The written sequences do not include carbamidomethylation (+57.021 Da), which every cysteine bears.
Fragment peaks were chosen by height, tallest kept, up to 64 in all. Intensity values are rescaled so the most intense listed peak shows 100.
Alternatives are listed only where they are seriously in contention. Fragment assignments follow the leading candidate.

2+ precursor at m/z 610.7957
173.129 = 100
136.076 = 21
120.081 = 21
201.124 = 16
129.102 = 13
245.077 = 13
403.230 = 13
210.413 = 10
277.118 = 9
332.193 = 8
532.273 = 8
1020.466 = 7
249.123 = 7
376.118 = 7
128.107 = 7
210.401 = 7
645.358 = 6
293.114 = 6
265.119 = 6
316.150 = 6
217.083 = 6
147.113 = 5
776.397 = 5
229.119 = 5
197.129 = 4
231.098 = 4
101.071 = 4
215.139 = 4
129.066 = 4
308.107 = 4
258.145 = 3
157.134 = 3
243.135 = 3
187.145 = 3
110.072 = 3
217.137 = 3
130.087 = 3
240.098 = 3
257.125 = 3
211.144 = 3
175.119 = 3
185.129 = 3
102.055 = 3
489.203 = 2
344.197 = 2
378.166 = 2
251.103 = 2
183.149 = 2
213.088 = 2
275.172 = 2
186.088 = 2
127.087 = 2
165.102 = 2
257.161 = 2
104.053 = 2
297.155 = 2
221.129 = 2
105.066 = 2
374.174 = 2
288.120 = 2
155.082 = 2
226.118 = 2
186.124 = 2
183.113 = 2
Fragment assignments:
  147.113 y1
  275.172 y2
  332.193 y3
  403.230 y4
  532.273 y5
  645.358 y6
  776.397 y7
  1020.466 y9
  201.124 b2
  316.150 b3
  129.102 y1-H2O
  130.087 y1-NH3
  257.161 y2-H2O
  258.145 y2-NH3
  183.113 b2-H2O
  173.129 a2
  129.066 AG internal
  186.088 GQ internal
  215.139 IE-CO internal
  217.083 DE-CO internal
  229.119 ID internal
  243.135 IE internal
  245.077 DE internal
  257.125 AGQ internal
  374.174 EMI internal
  376.118 DEM internal
  489.203 IDEM internal
  101.071 immonium Q
  102.055 immonium E
  104.053 immonium M
Plausible peptides:
  SIDEMIEAGQK: 99%
Calculated monoisotopic mass: 1219.5755 Da
Intensity explained: 62%
Bond coverage: 9 of 10
Order not fixed by the main ion series: S1-I2

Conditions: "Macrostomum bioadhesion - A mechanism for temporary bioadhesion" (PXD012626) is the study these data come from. The sample was prepared from Macrostomum lignano. Sample details: strain: DV1. Proteins were proteolysed with trypsin. Run on Q Exactive, fragmented with HCD.